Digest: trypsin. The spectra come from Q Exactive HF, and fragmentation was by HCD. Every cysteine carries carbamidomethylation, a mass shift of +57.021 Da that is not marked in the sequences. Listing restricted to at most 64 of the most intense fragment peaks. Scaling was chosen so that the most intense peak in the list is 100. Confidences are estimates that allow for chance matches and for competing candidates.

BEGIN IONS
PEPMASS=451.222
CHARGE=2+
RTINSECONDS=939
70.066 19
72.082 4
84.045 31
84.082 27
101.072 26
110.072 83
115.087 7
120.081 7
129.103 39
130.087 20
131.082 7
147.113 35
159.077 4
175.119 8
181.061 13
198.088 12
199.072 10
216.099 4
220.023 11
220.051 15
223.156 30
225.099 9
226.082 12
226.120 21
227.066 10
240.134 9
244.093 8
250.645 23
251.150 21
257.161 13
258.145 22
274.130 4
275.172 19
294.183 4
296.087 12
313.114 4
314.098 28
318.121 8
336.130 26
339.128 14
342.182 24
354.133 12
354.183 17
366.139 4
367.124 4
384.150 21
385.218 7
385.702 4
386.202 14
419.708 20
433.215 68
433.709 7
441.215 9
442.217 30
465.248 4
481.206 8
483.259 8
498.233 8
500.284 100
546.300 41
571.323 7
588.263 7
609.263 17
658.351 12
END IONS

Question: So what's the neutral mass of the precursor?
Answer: In daltons, 900.429, from (m/z − 1.00728) × 2.

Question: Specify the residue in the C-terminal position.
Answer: It is lysine (K).

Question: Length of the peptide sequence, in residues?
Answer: A total of 8 residues.

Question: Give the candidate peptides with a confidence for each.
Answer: QDSAPQQK
How sure: near certain, 99%

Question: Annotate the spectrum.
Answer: 147.11 = y1, 275.17 = y2, 500.28 = y4, 250.65 = y4²⁺, 571.32 = y5, 658.35 = y6, 244.09 = b2, 129.10 = y1-H2O, 130.09 = y1-NH3, 257.16 = y2-H2O, 258.15 = y2-NH3, 385.22 = y3-H2O, 386.20 = y3-NH3, 483.26 = y4-NH3, 226.08 = b2-H2O, 227.07 = b2-NH3, 313.11 = b3-H2O, 314.10 = b3-NH3, 384.15 = b4-H2O, 481.21 = b5-H2O, 609.26 = b6-H2O, 101.07 = a1, 216.10 = a2, 442.22 = precursor-H2O²⁺, 70.07 = immonium P, 84.05 = immonium Q-NH3, 84.08 = immonium K-NH3

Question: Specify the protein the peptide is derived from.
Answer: Transcription factor BTF3 (uncNacbeta, Q9VPR2), residues 488 to 495.

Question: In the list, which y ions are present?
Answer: y1, y2, y4, y5 and y6.